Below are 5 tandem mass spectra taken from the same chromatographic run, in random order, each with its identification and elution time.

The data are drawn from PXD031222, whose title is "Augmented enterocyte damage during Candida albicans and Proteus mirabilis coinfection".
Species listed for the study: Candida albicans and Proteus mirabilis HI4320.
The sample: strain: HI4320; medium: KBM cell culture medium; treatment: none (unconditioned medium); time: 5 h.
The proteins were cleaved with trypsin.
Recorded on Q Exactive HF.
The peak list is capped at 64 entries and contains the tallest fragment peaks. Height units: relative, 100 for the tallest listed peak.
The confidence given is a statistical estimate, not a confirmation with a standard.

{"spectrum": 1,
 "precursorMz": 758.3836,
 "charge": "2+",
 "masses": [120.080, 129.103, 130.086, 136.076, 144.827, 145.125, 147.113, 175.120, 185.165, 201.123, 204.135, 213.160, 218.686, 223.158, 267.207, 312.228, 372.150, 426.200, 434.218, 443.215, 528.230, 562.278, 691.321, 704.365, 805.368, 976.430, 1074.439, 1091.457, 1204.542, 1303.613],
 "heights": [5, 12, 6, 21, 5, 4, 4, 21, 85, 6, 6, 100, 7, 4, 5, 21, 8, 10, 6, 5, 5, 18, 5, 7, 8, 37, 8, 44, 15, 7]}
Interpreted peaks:
  175.120 y1
  185.165 a2
  213.160 b2
  312.228 b3
  372.150 NEQ internal
  434.218 y3
  562.278 y4
  691.321 y5
  805.368 y6
  976.430 y8
  1074.439 y9-NH3
  1091.457 y9
  1204.542 y10
  1303.613 y11
Sequence: LVVIN[Deamidated]GNNEQQMR, confident, 99%
Elution time: 49.2 minutes

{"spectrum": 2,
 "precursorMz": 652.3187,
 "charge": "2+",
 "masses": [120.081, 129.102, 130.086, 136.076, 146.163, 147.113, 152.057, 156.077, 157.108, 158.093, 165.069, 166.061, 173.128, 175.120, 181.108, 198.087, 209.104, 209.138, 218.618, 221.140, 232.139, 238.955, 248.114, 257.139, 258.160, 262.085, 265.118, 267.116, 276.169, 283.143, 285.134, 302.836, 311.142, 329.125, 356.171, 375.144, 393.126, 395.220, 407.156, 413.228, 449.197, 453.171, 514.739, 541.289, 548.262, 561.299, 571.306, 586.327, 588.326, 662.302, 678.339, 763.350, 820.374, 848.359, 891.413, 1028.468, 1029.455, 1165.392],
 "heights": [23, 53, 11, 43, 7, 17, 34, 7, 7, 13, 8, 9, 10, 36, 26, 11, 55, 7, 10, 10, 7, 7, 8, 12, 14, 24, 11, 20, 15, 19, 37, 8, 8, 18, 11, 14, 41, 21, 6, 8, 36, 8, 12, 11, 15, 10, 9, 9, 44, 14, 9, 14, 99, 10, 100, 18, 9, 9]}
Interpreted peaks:
  120.081 imm. F
  157.108 y1-H2O
  158.093 y1-NH3
  175.120 y1
  181.108 HA-CO internal
  209.104 HA internal
  232.139 y2
  257.139 FH-CO internal
  258.160 b2-H2O
  276.169 b2
  285.134 FH internal
  356.171 FHA internal
  375.144 y3-NH3
  395.220 b3-H2O
  413.228 b3
  449.197 y4
  514.739 y10++
  541.289 b5
  548.262 y5
  662.302 y6
  763.350 y7
  820.374 y8
  891.413 y9
  1028.468 y10
Sequence: KFHAGTNVGC[Carbamidomethyl]GR, confident, 99%
Elution time: 17.9 minutes

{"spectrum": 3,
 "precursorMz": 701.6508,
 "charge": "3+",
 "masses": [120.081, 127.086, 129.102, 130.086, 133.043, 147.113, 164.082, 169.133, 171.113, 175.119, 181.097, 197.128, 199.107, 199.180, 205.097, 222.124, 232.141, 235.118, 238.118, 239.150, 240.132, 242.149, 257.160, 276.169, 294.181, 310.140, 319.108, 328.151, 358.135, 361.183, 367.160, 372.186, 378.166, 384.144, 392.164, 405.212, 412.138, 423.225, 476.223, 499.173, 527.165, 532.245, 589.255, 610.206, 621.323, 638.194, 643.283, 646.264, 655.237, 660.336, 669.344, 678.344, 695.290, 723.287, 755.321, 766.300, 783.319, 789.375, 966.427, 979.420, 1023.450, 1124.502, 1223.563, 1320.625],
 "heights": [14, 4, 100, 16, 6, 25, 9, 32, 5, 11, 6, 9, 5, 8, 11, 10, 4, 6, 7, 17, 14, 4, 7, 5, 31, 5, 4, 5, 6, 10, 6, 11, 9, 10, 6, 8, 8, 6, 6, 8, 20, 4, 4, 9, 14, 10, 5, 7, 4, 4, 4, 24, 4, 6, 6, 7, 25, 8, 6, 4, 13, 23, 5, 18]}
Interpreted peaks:
  120.081 b2-H2O++
  129.102 y1-H2O
  130.086 y1-NH3
  133.043 imm. C(cam)
  147.113 y1
  169.133 PV-CO internal
  171.113 PT-CO internal
  181.097 PT-H2O internal
  197.128 PV internal
  199.107 PT internal
  235.118 HP internal
  239.150 b2-H2O
  240.132 b2-NH3
  257.160 b2
  276.169 y2-H2O
  294.181 y2
  310.140 PTE-H2O internal
  319.108 TGC[Carbamidomethyl] internal
  328.151 PTE internal
  358.135 QN[Deamidated]GG internal
  372.186 b3
  378.166 TEF internal
  392.164 b7++
  405.212 y3-H2O
  412.138 GGC[Carbamidomethyl]H internal
  423.225 y3
  621.323 y5
  643.283 PVTGC[Carbamidomethyl]Q internal
  646.264 b6
  660.336 y6-H2O
  678.344 y6
  755.321 a7
  766.300 b7-NH3
  783.319 b7
  789.375 y7-NH3
  966.427 y8
  979.420 y18-NH3++
  1023.450 y9
  1124.502 y10
  1223.563 y11
  1320.625 y12
Sequence: KQN[Deamidated]GGC[Carbamidomethyl]HPVTGC[Carbamidomethyl]QGPTEFK, confident, 98%
Elution time: 22.2 minutes

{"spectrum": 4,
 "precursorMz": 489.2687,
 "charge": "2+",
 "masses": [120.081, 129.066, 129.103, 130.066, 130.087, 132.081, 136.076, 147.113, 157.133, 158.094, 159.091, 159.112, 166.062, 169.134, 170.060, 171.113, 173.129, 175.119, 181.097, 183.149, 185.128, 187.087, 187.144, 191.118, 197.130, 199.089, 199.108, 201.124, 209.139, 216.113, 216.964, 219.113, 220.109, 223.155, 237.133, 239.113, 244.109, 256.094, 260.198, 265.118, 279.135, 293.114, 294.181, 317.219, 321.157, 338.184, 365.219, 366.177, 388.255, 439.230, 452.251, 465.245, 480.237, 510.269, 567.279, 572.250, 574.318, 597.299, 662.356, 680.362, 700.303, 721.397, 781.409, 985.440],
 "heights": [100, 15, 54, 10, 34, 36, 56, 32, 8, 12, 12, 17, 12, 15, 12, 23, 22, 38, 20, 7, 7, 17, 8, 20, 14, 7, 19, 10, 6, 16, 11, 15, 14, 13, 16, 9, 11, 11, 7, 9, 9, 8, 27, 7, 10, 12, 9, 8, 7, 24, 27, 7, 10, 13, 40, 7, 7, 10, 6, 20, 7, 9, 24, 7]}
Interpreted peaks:
  120.081 imm. F
  129.103 y1-H2O
  130.087 y1-NH3
  147.113 y1
  169.134 a2
  197.130 b2
  294.181 y2
  365.219 y3
  452.251 y4
  567.279 y5
  662.356 y6-H2O
  680.362 y6
  781.409 y7
Sequence: VPTLN[Deamidated]SAFK, confident, 99%
Elution time: 53.9 minutes

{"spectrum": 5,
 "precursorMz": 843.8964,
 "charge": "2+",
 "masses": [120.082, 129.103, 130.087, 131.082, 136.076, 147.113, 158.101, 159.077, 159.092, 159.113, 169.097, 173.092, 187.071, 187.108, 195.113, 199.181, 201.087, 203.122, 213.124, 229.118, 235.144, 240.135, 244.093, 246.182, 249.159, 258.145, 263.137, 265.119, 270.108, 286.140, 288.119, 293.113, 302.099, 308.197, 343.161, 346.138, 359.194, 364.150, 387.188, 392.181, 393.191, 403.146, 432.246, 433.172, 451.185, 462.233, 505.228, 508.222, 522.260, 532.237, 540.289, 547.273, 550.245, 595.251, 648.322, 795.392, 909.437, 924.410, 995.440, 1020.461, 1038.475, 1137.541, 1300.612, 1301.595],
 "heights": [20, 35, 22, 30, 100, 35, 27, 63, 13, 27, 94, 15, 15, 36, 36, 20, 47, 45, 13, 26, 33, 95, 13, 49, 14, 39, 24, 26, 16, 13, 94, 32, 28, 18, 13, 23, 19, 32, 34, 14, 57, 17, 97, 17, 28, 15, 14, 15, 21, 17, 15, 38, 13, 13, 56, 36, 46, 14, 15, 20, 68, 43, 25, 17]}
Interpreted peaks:
  120.082 imm. F
  129.103 y1-H2O
  130.087 y1-NH3
  131.082 SA-CO internal
  136.076 imm. Y
  147.113 y1
  159.077 SA internal
  159.113 a2
  169.097 b2-H2O
  173.092 AE-CO internal
  187.071 GE internal
  187.108 b2
  201.087 AE internal
  229.118 VE internal
  235.144 YV-CO internal
  240.135 b3-H2O
  244.093 EN internal
  246.182 y2
  258.145 b3
  263.137 YV internal
  265.119 EY-CO internal
  270.108 SAE-H2O internal
  286.140 GEV internal
  288.119 SAE internal
  293.113 EY internal
  302.099 N[Deamidated]GE internal
  343.161 VEN internal
  346.138 AEY-H2O internal
  359.194 a4
  364.150 AEY internal
  387.188 b4
  392.181 EYV internal
  403.146 TN[Deamidated]GE internal
  432.246 y4
  451.185 SAEY internal
  532.237 b5-H2O
  547.273 y5
  648.322 y6
  795.392 y7
  909.437 y8
  1020.461 y9-H2O
  1038.475 y9
  1137.541 y10
  1300.612 y11
Sequence: VSAEYVENFTN[Deamidated]GEVK, confident, 99%
Elution time: 87.4 minutes